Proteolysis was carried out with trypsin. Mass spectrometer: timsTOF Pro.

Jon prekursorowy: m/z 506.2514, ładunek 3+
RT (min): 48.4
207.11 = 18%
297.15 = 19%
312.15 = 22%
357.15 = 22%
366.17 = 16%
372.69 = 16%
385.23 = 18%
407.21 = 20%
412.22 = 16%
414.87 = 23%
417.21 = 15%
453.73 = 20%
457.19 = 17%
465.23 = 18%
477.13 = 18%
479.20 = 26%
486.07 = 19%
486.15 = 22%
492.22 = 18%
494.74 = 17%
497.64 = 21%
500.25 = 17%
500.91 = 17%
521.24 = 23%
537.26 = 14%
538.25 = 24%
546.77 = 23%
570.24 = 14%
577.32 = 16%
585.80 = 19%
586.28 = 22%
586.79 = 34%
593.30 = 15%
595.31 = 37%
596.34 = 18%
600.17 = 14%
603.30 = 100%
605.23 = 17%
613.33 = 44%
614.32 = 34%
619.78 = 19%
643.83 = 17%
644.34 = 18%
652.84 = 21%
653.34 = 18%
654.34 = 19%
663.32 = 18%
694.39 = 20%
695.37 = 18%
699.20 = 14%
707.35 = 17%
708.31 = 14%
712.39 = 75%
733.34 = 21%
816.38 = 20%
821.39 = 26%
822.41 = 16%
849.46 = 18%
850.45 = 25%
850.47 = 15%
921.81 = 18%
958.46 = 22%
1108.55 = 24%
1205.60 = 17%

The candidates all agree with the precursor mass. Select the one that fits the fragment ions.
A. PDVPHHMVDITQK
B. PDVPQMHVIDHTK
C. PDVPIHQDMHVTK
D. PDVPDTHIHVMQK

B
Matched b and y ion counts: 5 for A, 9 for B, 5 for C and 5 for D.

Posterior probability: 0.99
Assigned peaks: 312.15 [b3+] | 366.17 [internal IDH] | 500.25 [y4+] | 595.31 [y5-H2O+] | 603.30 [y10++] | 613.33 [y5+] | 643.83 [y11-H2O++] | 644.34 [y11-NH3++] | 652.84 [y11++] | 694.39 [y6-H2O+] | 695.37 [y6-NH3+] | 712.39 [y6+] | 849.46 [y7+] | 1108.55 [y9+] | 1205.60 [y10+]